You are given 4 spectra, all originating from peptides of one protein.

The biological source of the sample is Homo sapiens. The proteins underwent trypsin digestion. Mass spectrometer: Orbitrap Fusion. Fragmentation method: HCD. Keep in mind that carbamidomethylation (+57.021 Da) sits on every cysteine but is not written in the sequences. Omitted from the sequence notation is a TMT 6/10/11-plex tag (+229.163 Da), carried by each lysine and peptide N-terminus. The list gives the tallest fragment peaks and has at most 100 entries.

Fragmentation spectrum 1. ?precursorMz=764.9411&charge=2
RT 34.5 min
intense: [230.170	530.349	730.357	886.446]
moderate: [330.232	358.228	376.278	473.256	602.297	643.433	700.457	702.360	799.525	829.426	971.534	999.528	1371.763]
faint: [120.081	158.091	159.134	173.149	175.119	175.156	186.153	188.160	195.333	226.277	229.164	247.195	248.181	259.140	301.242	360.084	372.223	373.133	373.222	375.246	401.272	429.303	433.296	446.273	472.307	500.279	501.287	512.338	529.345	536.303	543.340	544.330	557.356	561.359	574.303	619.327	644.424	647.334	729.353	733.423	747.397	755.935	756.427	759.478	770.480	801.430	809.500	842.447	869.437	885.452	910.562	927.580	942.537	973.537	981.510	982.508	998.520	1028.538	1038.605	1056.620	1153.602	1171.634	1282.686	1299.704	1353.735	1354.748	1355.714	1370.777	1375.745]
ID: QDEQVGLPGK
Assignment confidence: 0.99
Lower-ranked matches: n/a
Explained peaks: 230.170 [tag ion], 330.232 [a1+], 358.228 [b1+], 373.133 [int DEQ], 376.278 [y1+], 433.296 [y2+], 473.256 [b2+], 512.338 [y3-H2O+], 530.349 [y3+], 574.303 [a3+], 602.297 [b3+], 643.433 [y4+], 700.457 [y5+], 702.360 [a4+], 730.357 [b4+], 755.935 [parent-H2O++], 756.427 [parent-NH3++], 799.525 [y6+], 801.430 [a5+], 829.426 [b5+], 886.446 [b6+], 910.562 [y7-NH3+], 927.580 [y7+], 971.534 [a7+], 981.510 [b7-H2O+], 982.508 [b7-NH3+], 999.528 [b7+], 1038.605 [y8-H2O+], 1056.620 [y8+], 1153.602 [b9+]

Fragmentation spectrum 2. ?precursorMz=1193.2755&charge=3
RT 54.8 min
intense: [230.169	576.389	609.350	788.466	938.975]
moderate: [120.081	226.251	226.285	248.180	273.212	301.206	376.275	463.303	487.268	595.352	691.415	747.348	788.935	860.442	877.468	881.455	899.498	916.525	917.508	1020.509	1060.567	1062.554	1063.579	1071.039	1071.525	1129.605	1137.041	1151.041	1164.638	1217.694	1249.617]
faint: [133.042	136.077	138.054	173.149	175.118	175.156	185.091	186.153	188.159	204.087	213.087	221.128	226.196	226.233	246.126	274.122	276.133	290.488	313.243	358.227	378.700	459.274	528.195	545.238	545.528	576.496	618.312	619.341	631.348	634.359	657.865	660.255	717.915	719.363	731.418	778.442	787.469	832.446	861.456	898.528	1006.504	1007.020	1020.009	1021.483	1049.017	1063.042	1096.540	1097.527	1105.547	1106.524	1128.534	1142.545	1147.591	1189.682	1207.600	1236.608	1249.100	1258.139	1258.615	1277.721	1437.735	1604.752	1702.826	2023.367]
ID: AGEMELKPFNGEDYTCITFQPDLSK
Assignment confidence: 0.99
Lower-ranked matches: n/a
Explained peaks: 120.081 [imm. F], 133.042 [imm. C(cam)], 136.077 [imm. Y], 185.091 [int PD-CO], 213.087 [int PD], 230.169 [tag ion], 246.126 [int CI-CO], 273.212 [a1+], 274.122 [int CI], 276.133 [int FQ], 301.206 [b1+], 358.227 [b2+], 376.275 [y1+], 459.274 [a3+], 463.303 [y2+], 487.268 [b3+], 576.389 [y3+], 609.350 [b7++], 618.312 [b4+], 657.865 [b8++], 660.255 [int PFNGED], 691.415 [y4+], 731.418 [b9++], 747.348 [b5+], 788.466 [y5+], 860.442 [b6+], 881.455 [b12++], 898.528 [y6-H2O+], 899.498 [y6-NH3+], 916.525 [y6+], 938.975 [b13++], 1020.509 [b14++], 1063.579 [y7+], 1071.039 [b15++], 1142.545 [b16-NH3++], 1147.591 [y8-NH3+], 1151.041 [b16++], 1164.638 [y8+], 1207.600 [b17++], 1217.694 [b7+], 1249.100 [b18-H2O++], 1249.617 [b18-NH3++], 1277.721 [y9+], 1437.735 [y10+]

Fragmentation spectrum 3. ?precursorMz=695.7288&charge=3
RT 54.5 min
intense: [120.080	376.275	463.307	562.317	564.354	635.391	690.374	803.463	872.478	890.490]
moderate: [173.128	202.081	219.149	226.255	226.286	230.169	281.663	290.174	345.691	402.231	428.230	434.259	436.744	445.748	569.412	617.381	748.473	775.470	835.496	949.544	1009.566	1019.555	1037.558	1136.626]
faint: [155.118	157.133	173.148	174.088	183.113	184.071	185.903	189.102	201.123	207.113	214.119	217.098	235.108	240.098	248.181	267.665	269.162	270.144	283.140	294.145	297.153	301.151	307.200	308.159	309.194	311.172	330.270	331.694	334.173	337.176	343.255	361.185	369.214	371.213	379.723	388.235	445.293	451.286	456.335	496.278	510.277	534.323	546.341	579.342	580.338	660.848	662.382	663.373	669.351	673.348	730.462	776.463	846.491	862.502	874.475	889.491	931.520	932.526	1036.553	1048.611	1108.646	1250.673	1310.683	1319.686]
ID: GFQQISFVNSIATSK
Assignment confidence: 0.99
Lower-ranked matches: n/a
Explained peaks: 120.080 [imm. F], 173.128 [int IS-CO], 174.088 [int NS-CO], 183.113 [int IS-H2O], 184.071 [int NS-H2O], 201.123 [int IS], 202.081 [int NS], 207.113 [int SF-CO], 214.119 [int VN], 217.098 [int SF-H2O], 230.169 [tag ion], 235.108 [int SF], 283.140 [int VNS-H2O], 301.151 [int VNS], 309.194 [y4-H2O++], 334.173 [int SFV], 361.185 [int FVN], 376.275 [y1+], 434.259 [b2+], 445.293 [y2-H2O+], 463.307 [y2+], 534.323 [a3+], 546.341 [y3-H2O+], 562.317 [b3+], 564.354 [y3+], 617.381 [y4-H2O+], 635.391 [y4+], 662.382 [a4+], 673.348 [b4-NH3+], 690.374 [b4+], 730.462 [y5-H2O+], 748.473 [y5+], 803.463 [b5+], 835.496 [y6+], 872.478 [b6-H2O+], 890.490 [b6+], 932.526 [y7-NH3+], 949.544 [y7+], 1009.566 [a7+], 1019.555 [b7-H2O+], 1037.558 [b7+], 1048.611 [y8+], 1136.626 [b8+], 1250.673 [b9+], 1319.686 [b10-H2O+]

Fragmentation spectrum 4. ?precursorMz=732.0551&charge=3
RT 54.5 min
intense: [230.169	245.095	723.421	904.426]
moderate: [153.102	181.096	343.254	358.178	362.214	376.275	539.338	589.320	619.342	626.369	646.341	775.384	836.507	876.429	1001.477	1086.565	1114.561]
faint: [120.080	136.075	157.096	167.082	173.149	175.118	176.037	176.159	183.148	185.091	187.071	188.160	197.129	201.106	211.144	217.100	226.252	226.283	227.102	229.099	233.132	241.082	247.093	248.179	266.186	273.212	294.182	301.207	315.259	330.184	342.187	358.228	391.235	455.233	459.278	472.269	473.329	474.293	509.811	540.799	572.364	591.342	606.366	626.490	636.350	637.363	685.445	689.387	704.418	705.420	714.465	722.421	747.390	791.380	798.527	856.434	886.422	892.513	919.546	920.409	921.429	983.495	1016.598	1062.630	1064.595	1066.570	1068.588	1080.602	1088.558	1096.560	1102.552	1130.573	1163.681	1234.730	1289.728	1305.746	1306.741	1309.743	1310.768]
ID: LMDGEEPLPM(+15.99)LPSYK
Assignment confidence: 0.99
Lower-ranked matches: n/a
Explained peaks: 136.075 [imm. Y], 157.096 [int PS-CO], 167.082 [int PS-H2O], 183.148 [int PL-CO], 185.091 [int PS], 187.071 [int GE], 211.144 [int PL], 217.100 [int PM(+15.99)-CO], 227.102 [int EP], 230.169 [tag ion], 245.095 [int PM(+15.99)], 315.259 [a1+], 343.254 [b1+], 358.178 [int LPM(+15.99)], 362.214 [y4++], 376.275 [y1+], 455.233 [int PLPM(+15.99)], 474.293 [b2+], 539.338 [y2+], 540.799 [y7++], 589.320 [b3+], 626.369 [y3+], 646.341 [b4+], 723.421 [y4+], 747.390 [a5+], 775.384 [b5+], 836.507 [y5+], 876.429 [a6+], 886.422 [b6-H2O+], 904.426 [b6+], 919.546 [y6-CH4SO+], 1001.477 [b7+], 1016.598 [y7-CH4SO+], 1080.602 [y7+], 1086.565 [a8+], 1096.560 [b8-H2O+], 1114.561 [b8+]

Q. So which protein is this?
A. DNA topoisomerase 2-alpha (TOP2A, P11388).